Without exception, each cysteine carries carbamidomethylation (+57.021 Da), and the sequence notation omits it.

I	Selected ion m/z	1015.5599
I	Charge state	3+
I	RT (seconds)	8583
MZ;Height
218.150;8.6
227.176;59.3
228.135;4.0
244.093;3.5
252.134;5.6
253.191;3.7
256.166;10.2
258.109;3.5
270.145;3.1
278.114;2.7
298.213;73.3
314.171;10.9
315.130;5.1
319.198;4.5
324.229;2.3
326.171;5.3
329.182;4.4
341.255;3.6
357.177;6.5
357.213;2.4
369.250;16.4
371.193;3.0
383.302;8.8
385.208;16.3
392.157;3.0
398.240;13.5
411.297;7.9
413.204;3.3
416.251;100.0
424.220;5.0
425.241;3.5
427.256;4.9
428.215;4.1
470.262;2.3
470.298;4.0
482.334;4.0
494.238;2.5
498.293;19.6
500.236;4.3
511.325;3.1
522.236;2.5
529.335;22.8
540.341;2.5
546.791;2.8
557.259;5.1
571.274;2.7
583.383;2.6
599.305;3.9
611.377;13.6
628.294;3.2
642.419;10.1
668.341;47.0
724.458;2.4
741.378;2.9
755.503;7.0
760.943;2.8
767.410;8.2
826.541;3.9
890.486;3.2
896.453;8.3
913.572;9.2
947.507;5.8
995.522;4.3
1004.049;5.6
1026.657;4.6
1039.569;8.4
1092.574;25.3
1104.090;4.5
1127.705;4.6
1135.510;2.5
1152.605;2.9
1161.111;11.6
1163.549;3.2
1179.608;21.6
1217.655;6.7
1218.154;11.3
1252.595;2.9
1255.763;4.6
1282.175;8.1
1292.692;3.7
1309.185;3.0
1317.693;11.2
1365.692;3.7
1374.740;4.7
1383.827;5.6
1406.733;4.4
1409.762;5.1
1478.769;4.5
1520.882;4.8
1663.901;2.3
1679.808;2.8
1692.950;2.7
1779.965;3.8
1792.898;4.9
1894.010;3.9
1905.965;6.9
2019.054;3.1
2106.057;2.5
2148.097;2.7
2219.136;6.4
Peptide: IIAIAEINEALNSGDHQQTLSALLLPTAK
P(correct): 0.99
Modified residues: none
Theoretical neutral mass: 3043.6554 Da
Mass error: +0.8 ppm
Intensity explained: 68%
Bond coverage: 25 of 28
From protein: IQ motif containing GTPase activating protein 2 (iqgap2, A0A8C4IQQ0)
Residues: 538-566
Organism: Dicentrarchus labrax
Neutral mass: 3043.658 Da
Order taken from the database: S13-G14, A28-K29
Identified fragments:
y2 218.150
y3 319.198
y4 416.251
y5 529.335
y6 642.419
y7 755.503
y8 826.541
y9 913.572
y10 1026.657
y11 1127.705
y12 1255.763
y13 1383.827
y14 1520.882
y14++ 760.943
y17 1779.965
y17++ 890.486
y18 1894.010
y18++ 947.507
y19++ 1004.049
y20++ 1039.569
y21++ 1104.090
y22++ 1161.111
y23++ 1217.655
y24++ 1282.175
y25++ 1317.693
b2 227.176
b3 298.213
b4 411.297
b5 482.334
b6 611.377
b7 724.458
b14 1409.762
b21 2219.136
y4-H2O 398.240
y5-H2O 511.325
y5-H2O++ 256.166
y7-H2O++ 369.250
y22-NH3++ 1152.605
y25-NH3++ 1309.185
a4 383.302
a6 583.383
internal IN 228.135
internal NE 244.093
internal PTA-H2O 252.134
internal PTA 270.145
internal IAE 314.171
internal NEA 315.130
internal LLP 324.229
internal EIN 357.177
internal AIAE 385.208
internal IAEI 427.256
internal AEIN 428.215
y23++ iso1 1218.154

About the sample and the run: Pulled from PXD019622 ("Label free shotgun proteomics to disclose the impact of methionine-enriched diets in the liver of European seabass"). organism=Dicentrarchus labrax. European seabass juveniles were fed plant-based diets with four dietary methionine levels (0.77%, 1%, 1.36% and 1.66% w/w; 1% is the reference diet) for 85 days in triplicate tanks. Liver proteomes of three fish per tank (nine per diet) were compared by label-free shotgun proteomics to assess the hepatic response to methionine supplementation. Proteins were cut into peptides with trypsin. MS/MS acquired on Q Exactive.